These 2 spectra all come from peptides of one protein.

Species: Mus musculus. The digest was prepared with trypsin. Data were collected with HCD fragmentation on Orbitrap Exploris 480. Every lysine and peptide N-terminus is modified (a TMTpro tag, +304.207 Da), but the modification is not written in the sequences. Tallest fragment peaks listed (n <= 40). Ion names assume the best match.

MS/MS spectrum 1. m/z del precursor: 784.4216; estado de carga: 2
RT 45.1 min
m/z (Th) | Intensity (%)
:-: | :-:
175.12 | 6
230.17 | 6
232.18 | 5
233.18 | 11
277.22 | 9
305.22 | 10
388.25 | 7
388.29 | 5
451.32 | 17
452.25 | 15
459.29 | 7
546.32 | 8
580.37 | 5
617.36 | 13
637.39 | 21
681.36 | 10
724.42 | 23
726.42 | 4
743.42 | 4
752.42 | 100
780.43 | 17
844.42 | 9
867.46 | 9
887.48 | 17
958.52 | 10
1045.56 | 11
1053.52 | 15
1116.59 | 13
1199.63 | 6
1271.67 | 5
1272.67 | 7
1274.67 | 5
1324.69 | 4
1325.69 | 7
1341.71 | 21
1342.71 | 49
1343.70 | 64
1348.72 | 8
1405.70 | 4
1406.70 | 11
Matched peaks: 451.32 = y1; 580.37 = y2; 637.39 = y3; 724.42 = y4; 887.48 = y5; 958.52 = y6; 1045.56 = y7; 1116.59 = y8; 452.25 = b1; 681.36 = b4; 844.42 = b5; 459.29 = b2-CH4SO; 546.32 = b3-CH4SO; 617.36 = b4-CH4SO; 780.43 = b5-CH4SO; 867.46 = b6-CH4SO; 1053.52 = b8-CH4SO; 752.42 = prec-CH4SO++; 305.22 = intact tag
Top candidate: M(ox)ASAYSGEK, 0.99

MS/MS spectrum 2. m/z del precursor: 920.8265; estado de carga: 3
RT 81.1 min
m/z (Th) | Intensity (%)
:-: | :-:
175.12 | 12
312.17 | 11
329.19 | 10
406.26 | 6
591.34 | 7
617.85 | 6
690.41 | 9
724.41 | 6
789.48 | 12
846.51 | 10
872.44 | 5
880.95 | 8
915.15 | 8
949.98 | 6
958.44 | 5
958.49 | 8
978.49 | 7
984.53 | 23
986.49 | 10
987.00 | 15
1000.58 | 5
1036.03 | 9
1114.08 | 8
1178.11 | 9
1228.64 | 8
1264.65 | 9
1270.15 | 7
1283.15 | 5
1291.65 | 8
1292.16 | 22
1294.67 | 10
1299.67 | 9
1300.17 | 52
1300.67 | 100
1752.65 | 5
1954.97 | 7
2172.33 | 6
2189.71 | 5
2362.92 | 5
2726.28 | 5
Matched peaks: 175.12 = y1; 329.19 = y3; 724.41 = y7; 984.53 = y9; 880.95 = y15++; 986.49 = y18++; 1036.03 = y19++; 1114.08 = y21++; 1178.11 = y22++; 406.26 = b1; 591.34 = b3; 690.41 = b4; 789.48 = b5; 846.51 = b6; 1000.58 = b8; 617.85 = b10++; 312.17 = y3-NH3; 872.44 = y15-NH3++; 1954.97 = y18-NH3; 915.15 = prec-NH3+++; 987.00 = y18++ 13C
Top candidate: TQGVVGPGPHEEQRPYPQGLPGR, 0.99

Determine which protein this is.
Protein bassoon (Bsn, O88737).